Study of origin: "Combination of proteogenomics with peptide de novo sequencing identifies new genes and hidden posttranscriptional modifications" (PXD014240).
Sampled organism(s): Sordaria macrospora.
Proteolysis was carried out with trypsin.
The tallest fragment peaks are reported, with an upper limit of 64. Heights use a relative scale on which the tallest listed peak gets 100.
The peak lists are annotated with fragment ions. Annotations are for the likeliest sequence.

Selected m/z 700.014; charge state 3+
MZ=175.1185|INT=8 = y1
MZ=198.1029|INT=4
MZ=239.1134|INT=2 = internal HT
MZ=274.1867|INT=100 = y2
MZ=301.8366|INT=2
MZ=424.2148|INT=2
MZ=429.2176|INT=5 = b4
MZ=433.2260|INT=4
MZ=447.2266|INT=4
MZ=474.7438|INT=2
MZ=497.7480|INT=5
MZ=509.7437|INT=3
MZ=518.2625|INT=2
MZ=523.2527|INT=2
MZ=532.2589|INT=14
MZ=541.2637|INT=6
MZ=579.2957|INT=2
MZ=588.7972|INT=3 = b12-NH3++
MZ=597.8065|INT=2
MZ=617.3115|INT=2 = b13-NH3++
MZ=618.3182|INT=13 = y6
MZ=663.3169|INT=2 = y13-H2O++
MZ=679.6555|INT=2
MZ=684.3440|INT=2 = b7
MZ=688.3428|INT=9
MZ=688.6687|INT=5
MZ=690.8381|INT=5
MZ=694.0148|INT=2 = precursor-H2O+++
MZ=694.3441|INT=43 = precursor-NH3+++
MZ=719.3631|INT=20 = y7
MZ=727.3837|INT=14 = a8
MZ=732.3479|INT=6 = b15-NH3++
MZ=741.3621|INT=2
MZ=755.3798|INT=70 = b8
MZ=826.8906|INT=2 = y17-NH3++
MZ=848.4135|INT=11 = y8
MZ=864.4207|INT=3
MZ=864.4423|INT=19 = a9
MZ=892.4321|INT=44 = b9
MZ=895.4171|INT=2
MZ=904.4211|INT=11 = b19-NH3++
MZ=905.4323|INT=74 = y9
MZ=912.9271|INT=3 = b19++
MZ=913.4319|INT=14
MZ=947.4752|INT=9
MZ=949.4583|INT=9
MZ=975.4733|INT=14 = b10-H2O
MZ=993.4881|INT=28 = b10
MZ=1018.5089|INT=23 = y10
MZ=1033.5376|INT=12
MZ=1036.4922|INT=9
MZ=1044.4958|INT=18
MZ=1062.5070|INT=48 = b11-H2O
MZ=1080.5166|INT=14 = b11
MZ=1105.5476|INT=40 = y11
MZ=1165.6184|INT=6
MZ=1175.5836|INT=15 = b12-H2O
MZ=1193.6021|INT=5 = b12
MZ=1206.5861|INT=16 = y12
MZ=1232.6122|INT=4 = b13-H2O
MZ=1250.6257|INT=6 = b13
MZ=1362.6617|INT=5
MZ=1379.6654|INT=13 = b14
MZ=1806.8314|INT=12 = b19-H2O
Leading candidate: NSARPSAAHTSLGETTGADVR
Probability correct: 0.99
Mods: none; Matched intensity: 81%; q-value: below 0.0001; Taxon: Sordaria macrospora; Residues whose order the peaks leave open: N1-R4, P5-A7, T16-D19